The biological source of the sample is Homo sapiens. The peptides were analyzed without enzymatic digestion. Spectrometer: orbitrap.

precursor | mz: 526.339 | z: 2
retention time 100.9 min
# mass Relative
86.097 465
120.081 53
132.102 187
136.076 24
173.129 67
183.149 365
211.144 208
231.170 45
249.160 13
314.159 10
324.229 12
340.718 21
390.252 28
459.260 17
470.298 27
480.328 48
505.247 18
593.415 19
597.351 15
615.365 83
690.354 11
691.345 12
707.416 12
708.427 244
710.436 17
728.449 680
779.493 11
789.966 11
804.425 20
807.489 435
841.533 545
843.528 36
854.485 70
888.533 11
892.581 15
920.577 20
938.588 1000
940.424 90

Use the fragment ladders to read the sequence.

Neutral mass 1050.663 Da (precursor m/z 526.339, 2+).

The y-ion series, read from the C-terminus, with a start of 19.018 (water plus a proton):
y1 132.102: +113.084 = L/I
y2 231.170: +99.068 = V
y4 459.260: +228.090 = maybe M + P, or N + N; order not shown
y5 615.365: +156.105 = R
y6 728.449: +113.084 = L/I
y7 841.533: +113.084 = L/I
y8 938.588: +97.055 = P
Mass difference, last y ion to MH+: 113.08 = L/I

b series, N-terminal end first, starting from the mass of a proton (1.007):
b2 211.144: +210.137 = maybe L/I + P; order not shown
b3 324.229: +113.085 = L/I
b5 593.415: +269.186 = maybe L/I + R; order not shown
b ion 920.577: +327.162 = unidentified residues
End of the b ladder to MH+ - H2O: 113.08 = L/I

Sequence with mass gaps: LPLLR{228.090}VL. L stands for leucine or isoleucine, which have the same mass.

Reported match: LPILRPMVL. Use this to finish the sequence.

PM accounts for the 228.090 gap (calc. 228.093).
Its calculated mass is 1050.662 Da, and the precursor gives 1050.663.

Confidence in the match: 0.99
Peak identities:
132.10 y1
231.17 y2
459.26 y4
615.37 y5
728.45 y6
841.53 y7
938.59 y8
211.14 b2
324.23 b3
593.42 b5
920.58 b8
183.15 a2
892.58 a8
480.33 internal-PILR
708.43 internal-PILRPM
86.10 Imm-L/I